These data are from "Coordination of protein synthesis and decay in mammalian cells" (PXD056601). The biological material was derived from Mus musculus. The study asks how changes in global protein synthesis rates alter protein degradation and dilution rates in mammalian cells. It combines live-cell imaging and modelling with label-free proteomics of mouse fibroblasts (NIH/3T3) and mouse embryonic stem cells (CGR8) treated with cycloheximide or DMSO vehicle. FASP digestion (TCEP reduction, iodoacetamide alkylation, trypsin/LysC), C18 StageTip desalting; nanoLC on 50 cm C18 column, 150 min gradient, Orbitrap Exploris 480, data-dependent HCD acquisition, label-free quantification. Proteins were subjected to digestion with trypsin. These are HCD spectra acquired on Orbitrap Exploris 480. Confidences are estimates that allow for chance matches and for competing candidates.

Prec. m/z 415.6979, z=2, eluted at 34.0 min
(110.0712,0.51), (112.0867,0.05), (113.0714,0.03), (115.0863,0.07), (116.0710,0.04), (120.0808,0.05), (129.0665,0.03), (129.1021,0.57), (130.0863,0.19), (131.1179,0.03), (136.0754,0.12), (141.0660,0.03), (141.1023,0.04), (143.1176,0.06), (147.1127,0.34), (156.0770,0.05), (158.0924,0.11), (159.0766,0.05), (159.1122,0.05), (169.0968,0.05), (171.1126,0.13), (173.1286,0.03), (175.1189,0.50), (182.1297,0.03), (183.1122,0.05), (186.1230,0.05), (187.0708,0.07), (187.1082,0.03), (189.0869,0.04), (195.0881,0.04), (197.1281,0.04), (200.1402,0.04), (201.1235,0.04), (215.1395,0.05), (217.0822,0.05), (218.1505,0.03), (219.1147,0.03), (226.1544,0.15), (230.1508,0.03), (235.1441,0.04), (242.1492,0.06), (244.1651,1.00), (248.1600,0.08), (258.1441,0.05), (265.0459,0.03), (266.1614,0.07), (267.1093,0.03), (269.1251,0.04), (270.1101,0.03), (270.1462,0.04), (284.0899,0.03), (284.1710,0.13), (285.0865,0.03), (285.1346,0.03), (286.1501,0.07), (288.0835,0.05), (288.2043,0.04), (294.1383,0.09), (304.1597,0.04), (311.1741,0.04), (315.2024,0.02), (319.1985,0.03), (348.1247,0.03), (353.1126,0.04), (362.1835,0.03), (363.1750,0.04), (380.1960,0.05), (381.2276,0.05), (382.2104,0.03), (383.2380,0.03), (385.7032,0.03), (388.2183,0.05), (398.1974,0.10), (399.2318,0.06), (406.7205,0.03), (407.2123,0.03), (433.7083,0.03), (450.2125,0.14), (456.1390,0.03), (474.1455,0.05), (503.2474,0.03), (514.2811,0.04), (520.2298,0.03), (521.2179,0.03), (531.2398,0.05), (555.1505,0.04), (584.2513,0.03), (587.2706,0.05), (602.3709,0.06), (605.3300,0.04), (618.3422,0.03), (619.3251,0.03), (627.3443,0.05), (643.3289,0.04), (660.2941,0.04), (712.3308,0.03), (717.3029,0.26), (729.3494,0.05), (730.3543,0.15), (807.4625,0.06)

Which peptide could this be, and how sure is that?
IGEDGDPK
Probability correct: 98%

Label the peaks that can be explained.
129.1021 [y1-H2O] | 130.0863 [y1-NH3] | 143.1176 [a2] | 147.1127 [y1] | 171.1126 [b2] | 226.1544 [y2-H2O] | 244.1651 [y2] | 270.1101 [GDP internal] | 288.0835 [DGD internal] | 531.2398 [y5] | 717.3029 [y7]

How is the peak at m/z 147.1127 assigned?
m/z 147.1127: y1, the last residue (K), charge 1+.

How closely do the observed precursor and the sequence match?
We calculate m/z 415.6982, so the error is -0.6 ppm.